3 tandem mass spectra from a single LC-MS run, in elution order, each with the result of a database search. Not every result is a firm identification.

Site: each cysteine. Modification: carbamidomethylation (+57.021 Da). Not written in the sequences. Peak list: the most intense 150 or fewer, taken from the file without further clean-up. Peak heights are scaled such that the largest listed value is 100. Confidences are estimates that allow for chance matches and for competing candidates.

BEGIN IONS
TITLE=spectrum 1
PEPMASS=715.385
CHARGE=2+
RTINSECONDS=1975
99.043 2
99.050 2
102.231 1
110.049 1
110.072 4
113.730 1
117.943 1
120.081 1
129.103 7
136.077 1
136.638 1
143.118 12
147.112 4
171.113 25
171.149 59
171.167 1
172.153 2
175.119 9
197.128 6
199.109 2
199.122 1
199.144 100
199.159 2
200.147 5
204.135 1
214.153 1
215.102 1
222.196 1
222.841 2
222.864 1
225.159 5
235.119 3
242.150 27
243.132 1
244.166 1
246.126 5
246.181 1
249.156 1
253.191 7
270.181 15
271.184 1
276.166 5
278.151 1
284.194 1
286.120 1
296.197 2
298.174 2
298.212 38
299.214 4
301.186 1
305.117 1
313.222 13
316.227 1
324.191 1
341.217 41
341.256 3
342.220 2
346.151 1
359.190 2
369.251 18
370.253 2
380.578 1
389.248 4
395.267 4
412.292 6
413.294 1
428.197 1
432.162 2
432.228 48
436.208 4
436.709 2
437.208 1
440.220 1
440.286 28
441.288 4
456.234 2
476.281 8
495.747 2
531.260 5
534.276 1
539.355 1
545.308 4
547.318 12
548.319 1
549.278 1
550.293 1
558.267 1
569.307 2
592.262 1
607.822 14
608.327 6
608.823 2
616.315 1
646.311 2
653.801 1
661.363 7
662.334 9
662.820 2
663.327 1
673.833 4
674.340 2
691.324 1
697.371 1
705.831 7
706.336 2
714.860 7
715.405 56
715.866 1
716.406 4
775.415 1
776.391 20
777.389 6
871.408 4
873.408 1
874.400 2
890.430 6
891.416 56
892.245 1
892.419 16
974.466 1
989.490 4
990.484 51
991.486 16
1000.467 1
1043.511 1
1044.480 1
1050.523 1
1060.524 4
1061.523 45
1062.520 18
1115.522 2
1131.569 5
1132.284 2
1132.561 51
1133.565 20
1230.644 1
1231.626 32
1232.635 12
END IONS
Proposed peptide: VVVAAVDN[Deamidated]NASLTR (80%) or VVVAAVDNN[Deamidated]ASLTR (20%)
The site of the modification is ambiguous.
Assigned peaks (first sequence): 199.144 b2+, 171.149 a2+, 891.416 y8+, 990.484 y9+, 1132.561 y11+, 1061.523 y10+, 341.217 int(VVAA), 298.212 b3+, 1231.626 y12+, 440.286 b5+, 242.150 int(VAA), 171.113 int(VA), 1133.565 y11+ isotope, 776.391 y7+, 1062.520 y10+ isotope, 369.251 b4+, 892.419 y8+ isotope, 991.486 y9+ isotope, 270.181 int(VVA), 143.118 int(VA-CO), 1232.635 y12+ isotope, 547.318 y5+, 175.119 y1+, 476.281 y4+, 661.363 y6+, 412.292 a5+, 777.389 y7+ isotope, 200.147 b2+ isotope, 276.166 y2+, 531.260 y10++, 389.248 y3+, 441.288 b5+ isotope, 299.214 b3+ isotope, 341.256 a4+, 172.153 a2+ isotope, 370.253 b4+ isotope, 342.220 int(VVAA) isotope, 1115.522 y11-NH3+, 495.747 y9++, 539.355 b6+, 548.319 y5+ isotope, 873.408 y8-H2O+, 215.102 int(VD), 558.267 y11-NH3++, 616.315 y12++, 1043.511 y10-H2O+, 413.294 a5+ isotope, 271.184 int(VVA) isotope

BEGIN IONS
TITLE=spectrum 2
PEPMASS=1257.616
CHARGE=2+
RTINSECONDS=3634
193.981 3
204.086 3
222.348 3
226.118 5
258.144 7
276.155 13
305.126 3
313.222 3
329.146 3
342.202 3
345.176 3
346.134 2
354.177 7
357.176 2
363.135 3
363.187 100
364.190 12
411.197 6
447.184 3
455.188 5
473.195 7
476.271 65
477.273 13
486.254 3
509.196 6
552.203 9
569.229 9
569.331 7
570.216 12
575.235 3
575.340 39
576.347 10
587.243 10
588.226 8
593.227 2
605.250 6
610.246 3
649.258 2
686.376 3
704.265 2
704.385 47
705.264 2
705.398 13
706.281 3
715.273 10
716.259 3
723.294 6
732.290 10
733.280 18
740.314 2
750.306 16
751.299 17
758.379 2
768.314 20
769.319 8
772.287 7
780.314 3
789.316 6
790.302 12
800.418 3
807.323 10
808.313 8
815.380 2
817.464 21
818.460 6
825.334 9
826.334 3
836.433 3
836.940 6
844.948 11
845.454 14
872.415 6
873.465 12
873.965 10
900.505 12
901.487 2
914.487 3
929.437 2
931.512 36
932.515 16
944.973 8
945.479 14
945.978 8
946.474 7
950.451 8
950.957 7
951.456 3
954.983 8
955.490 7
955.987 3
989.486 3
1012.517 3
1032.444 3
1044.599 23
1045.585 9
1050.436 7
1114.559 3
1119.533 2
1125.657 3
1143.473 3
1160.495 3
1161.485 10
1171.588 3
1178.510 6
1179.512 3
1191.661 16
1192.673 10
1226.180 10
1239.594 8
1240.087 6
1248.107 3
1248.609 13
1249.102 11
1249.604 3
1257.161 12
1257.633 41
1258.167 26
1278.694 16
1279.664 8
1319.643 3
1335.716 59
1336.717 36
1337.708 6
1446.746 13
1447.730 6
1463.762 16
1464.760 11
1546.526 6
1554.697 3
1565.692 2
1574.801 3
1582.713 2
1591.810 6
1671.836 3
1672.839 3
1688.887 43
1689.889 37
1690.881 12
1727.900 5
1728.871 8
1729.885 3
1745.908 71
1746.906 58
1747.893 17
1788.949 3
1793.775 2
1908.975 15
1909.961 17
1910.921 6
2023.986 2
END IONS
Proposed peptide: GTTSGSNYGPQQGSFLNIEVISEK via the M+1 peak (99%)
Cleavages seen: 16 of 23
Assigned peaks: 363.187 y3+, 1745.908 y16+, 476.271 y4+, 1335.716 y12+, 1746.906 y16+ isotope, 704.385 y6+, 1688.887 y15+, 575.340 y5+, 1689.889 y15+ isotope, 931.512 y8+, 1336.717 y12+ isotope, 1044.599 y9+, 817.464 y7+, 768.314 b8+, 751.299 b8-NH3+, 1278.694 y11+, 1463.762 y13+, 932.515 y8+ isotope, 1191.661 y10+, 750.306 b8-H2O+, 1908.975 y17+, 845.454 y15++ isotope, 1248.609 precursor-NH3++, 1446.746 y13-NH3+, 276.155 y2+, 477.273 y4+ isotope, 873.465 y16++, 364.190 y3+ isotope, 1690.881 y15+ 2nd isotope, 1249.102 precursor-NH3++ isotope, 844.948 y15++, 1464.760 y13+ isotope, 587.243 b7-H2O+, 1192.673 y10+ isotope, 576.347 y5+ isotope, 873.965 y16++ isotope, 807.323 b9-H2O+, 1161.485 b12-NH3+, 825.334 b9+, 1728.871 y16-NH3+, 954.983 y17++, 808.313 b9-NH3+, 769.319 b8+ isotope, 588.226 b7-NH3+, 258.144 y2-H2O+, 473.195 b6-H2O+, 955.490 y17++ isotope, 1050.436 b11+, 354.177 int(PQQ), 1178.510 b12+, 605.250 b7+, 818.460 y7+ isotope, 1591.810 y14+, 836.940 y15-NH3++ isotope, 411.197 int(GPQQ), 226.118 int(PQ), 1727.900 y16-H2O+, 1249.604 precursor-NH3++ 2nd isotope, 1672.839 y15-NH3+ isotope, 1671.836 y15-NH3+, 955.987 y17++ 2nd isotope, 329.146 b4-H2O+, 1729.885 y16-NH3+ isotope, 1248.107 precursor-H2O++, 914.487 y8-NH3+, 342.202 int(IEV), 1160.495 b12-H2O+, 1179.512 b12+ isotope, 686.376 y6-H2O+, 836.433 y15-NH3++, 345.176 y3-H2O+, 826.334 b9+ isotope, 1574.801 y14-NH3+, 1032.444 b11-H2O+, 1565.692 b16-NH3+, 346.134 int(SGSN), 1582.713 b16+, 357.176 int(NIE)

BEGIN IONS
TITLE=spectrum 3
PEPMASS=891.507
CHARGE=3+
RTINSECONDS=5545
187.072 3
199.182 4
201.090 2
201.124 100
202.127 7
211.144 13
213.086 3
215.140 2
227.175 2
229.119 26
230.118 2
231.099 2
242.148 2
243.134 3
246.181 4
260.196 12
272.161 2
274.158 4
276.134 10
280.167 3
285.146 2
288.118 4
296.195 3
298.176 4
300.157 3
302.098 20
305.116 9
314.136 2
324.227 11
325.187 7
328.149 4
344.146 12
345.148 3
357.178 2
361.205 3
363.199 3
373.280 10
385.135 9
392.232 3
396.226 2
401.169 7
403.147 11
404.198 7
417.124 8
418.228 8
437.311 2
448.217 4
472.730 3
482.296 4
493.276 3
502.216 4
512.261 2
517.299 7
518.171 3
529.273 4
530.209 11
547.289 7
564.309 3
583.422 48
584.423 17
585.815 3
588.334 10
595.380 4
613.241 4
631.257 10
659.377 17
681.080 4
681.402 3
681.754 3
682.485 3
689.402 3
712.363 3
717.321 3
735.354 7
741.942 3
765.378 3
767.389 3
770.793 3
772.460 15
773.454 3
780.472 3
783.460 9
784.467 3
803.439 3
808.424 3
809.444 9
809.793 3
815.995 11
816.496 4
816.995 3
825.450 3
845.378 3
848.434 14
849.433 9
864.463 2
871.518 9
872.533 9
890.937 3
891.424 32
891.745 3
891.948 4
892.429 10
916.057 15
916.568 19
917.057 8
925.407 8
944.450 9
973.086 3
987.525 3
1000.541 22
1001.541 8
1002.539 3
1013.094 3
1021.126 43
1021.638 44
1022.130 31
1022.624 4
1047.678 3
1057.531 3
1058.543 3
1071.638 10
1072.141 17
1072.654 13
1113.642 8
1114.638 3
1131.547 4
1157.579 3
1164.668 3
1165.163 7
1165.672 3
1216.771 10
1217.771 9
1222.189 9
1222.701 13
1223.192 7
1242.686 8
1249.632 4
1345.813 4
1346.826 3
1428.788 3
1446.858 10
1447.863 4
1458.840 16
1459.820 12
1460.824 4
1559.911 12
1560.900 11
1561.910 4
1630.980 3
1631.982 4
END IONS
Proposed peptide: DIDGETPISLALTEGLNHLVPILIK via the M+1 peak (99%)
Cleavages seen: 16 of 24
Assigned peaks: 201.124 a2+, 583.422 y5+, 1021.126 y19++, 229.119 b2+, 302.098 int(DGE), 1072.141 y20++ isotope, 584.423 y5+ isotope, 916.057 y17++, 1222.701 y23++ isotope, 211.144 int(PI), 260.196 y2+, 344.146 b3+, 815.995 y15++, 403.147 int(DGET), 530.209 b5+, 324.227 int(PIL), 373.280 y3+, 1071.638 y20++, 1216.771 y11+, 631.257 b6+, 1446.858 y13+, 1222.189 y23++, 1217.771 y11+ isotope, 872.533 y16++, 1223.192 y23++ 2nd isotope, 202.127 a2+ isotope, 1165.163 y22++ isotope, 401.169 b4+, 1447.863 y13+ isotope, 288.118 int(GET), 1345.813 y12+, 1631.982 y15+ isotope, 613.241 b6-H2O+, 502.216 a5+, 482.296 int(PISLA), 816.496 y15++ isotope, 298.176 int(PIS), 199.182 int(IL-CO), 595.380 int(PISLAL), 328.149 int(ETP), 1630.980 y15+, 1346.826 y12+ isotope, 682.485 y6+, 1164.668 y22++, 816.995 y15++ 2nd isotope, 300.157 int(EGL), 213.086 int(ET-H2O), 187.072 int(GE), 1165.672 y22++ 2nd isotope, 280.167 int(PIS-H2O), 780.472 y14++, 345.148 b3+ isotope, 227.175 int(IL), 215.140 int(LT), 437.311 int(PILI), 272.161 int(SLA), 231.099 int(ET)

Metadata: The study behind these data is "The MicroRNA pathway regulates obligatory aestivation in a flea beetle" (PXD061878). Sampled organism(s): Psylliodes chrysocephalus. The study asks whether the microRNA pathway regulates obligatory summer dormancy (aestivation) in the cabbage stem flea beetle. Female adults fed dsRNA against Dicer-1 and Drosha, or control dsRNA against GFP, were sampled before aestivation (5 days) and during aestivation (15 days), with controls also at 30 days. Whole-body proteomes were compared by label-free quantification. Experimental condition: material: whole body, adult females (pool of 4). Enzymatic digestion was performed using trypsin. Instrument: Q Exactive; fragmentation: HCD.